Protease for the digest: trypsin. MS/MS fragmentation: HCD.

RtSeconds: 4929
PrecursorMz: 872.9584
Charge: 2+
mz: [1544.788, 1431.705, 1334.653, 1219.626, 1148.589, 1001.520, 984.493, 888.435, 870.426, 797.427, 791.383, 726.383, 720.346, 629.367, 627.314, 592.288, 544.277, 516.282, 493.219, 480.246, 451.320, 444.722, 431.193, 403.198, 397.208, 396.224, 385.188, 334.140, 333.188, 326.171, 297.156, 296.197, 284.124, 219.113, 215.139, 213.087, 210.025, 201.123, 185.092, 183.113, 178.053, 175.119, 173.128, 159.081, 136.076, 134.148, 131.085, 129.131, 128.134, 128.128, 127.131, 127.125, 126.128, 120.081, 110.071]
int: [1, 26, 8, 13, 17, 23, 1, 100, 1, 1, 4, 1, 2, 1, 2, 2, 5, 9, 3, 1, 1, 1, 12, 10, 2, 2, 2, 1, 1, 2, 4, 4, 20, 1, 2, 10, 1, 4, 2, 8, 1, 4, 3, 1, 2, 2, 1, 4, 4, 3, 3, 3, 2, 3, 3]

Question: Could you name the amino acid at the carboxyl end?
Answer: R, arginine.

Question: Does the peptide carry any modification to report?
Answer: Yes. To report: carbamidomethylation on C13.

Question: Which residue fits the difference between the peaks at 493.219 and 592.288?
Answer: They sit 99.069 apart, and that matches valine (V) (residue mass 99.068).

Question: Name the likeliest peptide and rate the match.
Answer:
* VTLPDAFLPAQVC[Carbamidomethyl]SAR (near certain)

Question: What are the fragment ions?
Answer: {"120.081": "immonium F", "173.128": "a2", "175.119": "y1", "183.113": "b2-H2O", "185.092": "internal PD-CO", "201.123": "b2", "213.087": "internal PD", "215.139": "internal TL", "219.113": "internal AF", "284.124": "internal PDA", "296.197": "b3-H2O", "297.156": "internal PAQ", "326.171": "internal LPD", "333.188": "y3", "334.140": "internal DAF", "396.224": "internal PAQV", "397.208": "internal LPDA", "431.193": "internal PDAF", "444.722": "y8^2", "493.219": "y4", "544.277": "internal PDAFL", "592.288": "y5", "720.346": "y6", "726.383": "b7-H2O", "791.383": "y7", "870.426": "y8-H2O", "888.435": "y8", "984.493": "y9-NH3", "1001.520": "y9", "1148.589": "y10", "1219.626": "y11", "1334.653": "y12", "1431.705": "y13", "1544.788": "y14"}